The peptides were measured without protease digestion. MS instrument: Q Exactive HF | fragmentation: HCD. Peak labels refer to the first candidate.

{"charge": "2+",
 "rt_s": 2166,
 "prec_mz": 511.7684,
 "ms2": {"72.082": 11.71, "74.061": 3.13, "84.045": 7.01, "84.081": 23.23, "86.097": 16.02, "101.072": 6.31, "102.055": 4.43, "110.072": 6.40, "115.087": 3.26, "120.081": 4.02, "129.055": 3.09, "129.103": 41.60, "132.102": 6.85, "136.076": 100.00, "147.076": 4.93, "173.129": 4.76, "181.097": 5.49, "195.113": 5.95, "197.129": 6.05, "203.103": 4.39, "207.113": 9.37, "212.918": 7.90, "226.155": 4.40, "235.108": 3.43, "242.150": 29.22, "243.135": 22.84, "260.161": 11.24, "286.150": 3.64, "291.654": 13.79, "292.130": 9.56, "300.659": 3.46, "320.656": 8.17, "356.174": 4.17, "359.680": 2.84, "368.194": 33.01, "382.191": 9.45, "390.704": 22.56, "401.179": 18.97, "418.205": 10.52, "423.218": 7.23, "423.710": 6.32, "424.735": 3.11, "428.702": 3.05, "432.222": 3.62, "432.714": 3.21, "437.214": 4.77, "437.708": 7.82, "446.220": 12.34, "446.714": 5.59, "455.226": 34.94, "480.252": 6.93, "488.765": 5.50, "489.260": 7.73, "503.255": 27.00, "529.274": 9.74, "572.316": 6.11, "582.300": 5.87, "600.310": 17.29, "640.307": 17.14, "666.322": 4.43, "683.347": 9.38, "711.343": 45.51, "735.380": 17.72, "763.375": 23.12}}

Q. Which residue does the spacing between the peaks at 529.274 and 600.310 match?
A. The gap comes to 71.036. The residue that fits is alanine (A), residue mass 71.037.

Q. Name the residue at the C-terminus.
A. Leucine or isoleucine, L/I.

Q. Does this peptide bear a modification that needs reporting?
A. None.

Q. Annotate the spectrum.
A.
| m/z | ion |
|---|---|
| 132.10 | y1 +L |
| 260.16 | y2 +Q |
| 286.15 | b2 +RE |
| 401.18 | b3 +D |
| 529.27 | b4 +K |
| 600.31 | b5 +A |
| 300.66 | b5++ |
| 763.38 | b6 +Y |
| 382.19 | b6++ |
| 446.22 | b7++ +Q |
| 242.15 | y2-H2O |
| 243.14 | y2-NH3 |
| 582.30 | b5-H2O |
| 291.65 | b5-H2O++ |
| 437.21 | b7-H2O++ |
| 437.71 | b7-NH3++ |
| 572.32 | a5 |
| 735.38 | a6 |
| 503.26 | prec-NH3++ |
| 207.11 | internal AY-CO |
| 235.11 | internal AY |
| 292.13 | internal YQ |
| 84.05 | imm(E-H2O) |
| 84.08 | imm(K-NH3) |
| 86.10 | imm(L/I) |
| 101.07 | imm(Q) |
| 102.06 | imm(E) |
| 136.08 | imm(Y) |

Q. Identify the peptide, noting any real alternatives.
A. REDKAYQL, 99%

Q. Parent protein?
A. Afadin (AFDN, P55196), residues 1280 to 1287.

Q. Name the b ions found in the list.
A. b2, b3, b4, b5, b6 and b7.

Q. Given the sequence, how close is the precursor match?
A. The calculated m/z equals 511.7669; accordingly, the error equals +2.9 ppm.

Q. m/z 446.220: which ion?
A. What appears at m/z 446.220 is b7++, namely the first 7 residues (REDKAYQ), charge 2+.